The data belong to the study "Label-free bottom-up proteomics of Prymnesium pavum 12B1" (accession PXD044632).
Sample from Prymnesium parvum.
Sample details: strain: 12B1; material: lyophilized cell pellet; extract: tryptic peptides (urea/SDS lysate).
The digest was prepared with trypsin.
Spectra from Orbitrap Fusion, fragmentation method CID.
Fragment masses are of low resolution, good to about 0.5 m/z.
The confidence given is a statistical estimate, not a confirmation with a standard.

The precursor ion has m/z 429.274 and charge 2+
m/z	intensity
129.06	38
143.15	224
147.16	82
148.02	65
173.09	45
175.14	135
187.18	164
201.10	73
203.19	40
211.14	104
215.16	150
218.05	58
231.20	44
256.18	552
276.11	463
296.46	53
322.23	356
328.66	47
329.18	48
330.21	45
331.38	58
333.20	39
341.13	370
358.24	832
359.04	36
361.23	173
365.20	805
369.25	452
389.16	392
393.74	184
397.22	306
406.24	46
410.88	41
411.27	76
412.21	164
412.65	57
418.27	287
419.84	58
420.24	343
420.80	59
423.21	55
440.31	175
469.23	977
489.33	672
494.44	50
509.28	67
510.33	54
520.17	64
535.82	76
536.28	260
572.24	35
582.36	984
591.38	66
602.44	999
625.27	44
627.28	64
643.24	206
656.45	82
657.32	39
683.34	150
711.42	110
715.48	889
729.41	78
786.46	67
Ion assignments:
147.16 → y1+ +K
218.05 → y2+ +A
331.38 → y3+ +L
418.27 → y4+ +S
489.33 → y5+ +A
602.44 → y6+ +L
715.48 → y7+ +I
358.24 → y7++
786.46 → y8+ +A
393.74 → y8++
143.15 → b2+ +AA
256.18 → b3+ +I
369.25 → b4+ +L
440.31 → b5+ +A
711.42 → b8+ +SLA
129.06 → y1-H2O+
509.28 → b6-H2O+
420.24 → p-H2O++
Candidates, best first:
1. AAILASLAK (prob. 0.99)
Mods: none; Explained intensity: 44%; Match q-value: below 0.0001; From protein: Aminotransferase class I/classII large domain-containing protein (AB1Y20_003887, A0AB34J8B1); Position in protein: 406-414; Species: Prymnesium parvum; Observed mass: 856.533 Da; Order not shown by the fragments: none